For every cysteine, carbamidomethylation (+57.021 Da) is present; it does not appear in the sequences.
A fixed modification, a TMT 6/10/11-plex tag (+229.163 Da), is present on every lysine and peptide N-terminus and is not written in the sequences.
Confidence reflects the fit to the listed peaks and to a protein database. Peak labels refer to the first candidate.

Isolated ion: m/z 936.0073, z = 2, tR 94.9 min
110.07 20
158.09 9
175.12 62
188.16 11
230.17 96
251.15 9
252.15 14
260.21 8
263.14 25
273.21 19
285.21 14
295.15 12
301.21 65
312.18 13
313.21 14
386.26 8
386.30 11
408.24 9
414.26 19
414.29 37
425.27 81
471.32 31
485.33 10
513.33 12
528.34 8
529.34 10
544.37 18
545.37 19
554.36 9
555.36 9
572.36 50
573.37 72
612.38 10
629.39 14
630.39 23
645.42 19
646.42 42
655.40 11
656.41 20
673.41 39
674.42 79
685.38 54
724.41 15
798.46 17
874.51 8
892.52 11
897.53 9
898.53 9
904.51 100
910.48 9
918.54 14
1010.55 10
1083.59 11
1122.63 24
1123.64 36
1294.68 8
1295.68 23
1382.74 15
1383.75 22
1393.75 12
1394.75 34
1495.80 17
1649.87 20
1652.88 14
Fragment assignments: 110.07 is imm H, 158.09 is y1-NH3, 175.12 is y1, 230.17 is cleaved tag, 295.15 is y2-NH3, 312.18 is y2, 408.24 is y3-NH3, 414.26 is b2-CH4SO, 425.27 is y3, 513.33 is b3-CH4SO, 685.38 is b5-CH4SO, 724.41 is y6, 798.46 is b6-CH4SO, 897.53 is b7-CH4SO, 898.53 is b7-CH4SO isotope, 910.48 is y8, 1083.59 is b9-CH4SO, 1122.63 is y10, 1294.68 is y12, 1382.74 is b12-CH4SO, 1383.75 is b12-CH4SO isotope, 1393.75 is y13
Proposed sequence: M(ox)TVGDIVGEAIDIHR
Confidence: confident, 99%
Not ruled out: none in contention
Chemical formula: C77[13C]4H136N21[15N]O26S | Calculated mass: 1869.9821 Da | Error: +9.6 ppm | Explained intensity: 35% | From protein: Oligopeptide/dipeptide ABC transporter, ATPase subunit (Dhaf_3017, B8FZX9) | Organism: Desulfitobacterium hafniense | Order not fixed by the main ion series: M1-T2, G4-D5, I6-V7, G8-E9, A10-D12

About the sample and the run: The specimen is from Desulfitobacterium hafniense DCB-2. Sample conditions: strain: DCB-2; material: cells; extract: OFF-Gel peptide fraction; fraction: 02. Digestion of the proteins employed trypsin. For these measurements the instrument was Orbitrap Fusion Lumos and fragmentation was done by HCD.